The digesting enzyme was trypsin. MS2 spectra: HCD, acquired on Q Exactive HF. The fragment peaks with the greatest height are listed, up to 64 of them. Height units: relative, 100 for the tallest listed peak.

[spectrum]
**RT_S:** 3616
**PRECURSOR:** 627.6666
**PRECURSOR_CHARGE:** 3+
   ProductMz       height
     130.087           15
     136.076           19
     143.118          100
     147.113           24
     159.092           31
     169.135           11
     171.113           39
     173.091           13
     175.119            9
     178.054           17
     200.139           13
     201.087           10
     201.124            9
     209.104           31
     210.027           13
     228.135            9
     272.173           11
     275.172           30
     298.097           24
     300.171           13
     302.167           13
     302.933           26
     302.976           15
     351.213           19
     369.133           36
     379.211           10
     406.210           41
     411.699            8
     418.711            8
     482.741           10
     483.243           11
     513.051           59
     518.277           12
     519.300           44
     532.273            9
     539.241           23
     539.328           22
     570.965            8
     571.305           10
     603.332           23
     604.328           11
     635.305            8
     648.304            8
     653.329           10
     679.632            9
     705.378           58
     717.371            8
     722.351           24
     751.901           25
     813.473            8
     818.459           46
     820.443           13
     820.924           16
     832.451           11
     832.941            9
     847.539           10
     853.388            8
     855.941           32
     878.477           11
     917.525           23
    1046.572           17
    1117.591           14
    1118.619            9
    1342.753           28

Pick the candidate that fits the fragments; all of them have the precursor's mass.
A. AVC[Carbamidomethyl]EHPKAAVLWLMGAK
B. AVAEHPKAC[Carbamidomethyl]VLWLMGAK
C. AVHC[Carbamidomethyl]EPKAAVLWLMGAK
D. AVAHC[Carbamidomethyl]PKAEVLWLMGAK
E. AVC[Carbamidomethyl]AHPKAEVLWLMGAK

D; AVAHC[Carbamidomethyl]PKAEVLWLMGAK.

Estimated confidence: 0.99
Marked peaks: 130.087 is y1-NH3+, 143.118 is a2+, 147.113 is y1+, 159.092 is imm W, 171.113 is b2+, 173.091 is internal AE-CO, 200.139 is y2-H2O+, 201.087 is internal AE, 201.124 is y2-NH3+, 209.104 is internal AH, 275.172 is y3+, 298.097 is internal HC[Carbamidomethyl], 300.171 is internal LW, 351.213 is a4+, 369.133 is internal AHC[Carbamidomethyl], 379.211 is b4+, 406.210 is y4+, 482.741 is b9++, 483.243 is b9++ M+1, 519.300 is y5+, 532.273 is b10++, 539.241 is b5+, 570.965 is y15+++, 571.305 is y15+++ M+1, 705.378 is y6+, 751.901 is y13++, 818.459 is y7+, 855.941 is y15++, 917.525 is y8+, 1046.572 is y9+, 1117.591 is y10+, 1342.753 is y12+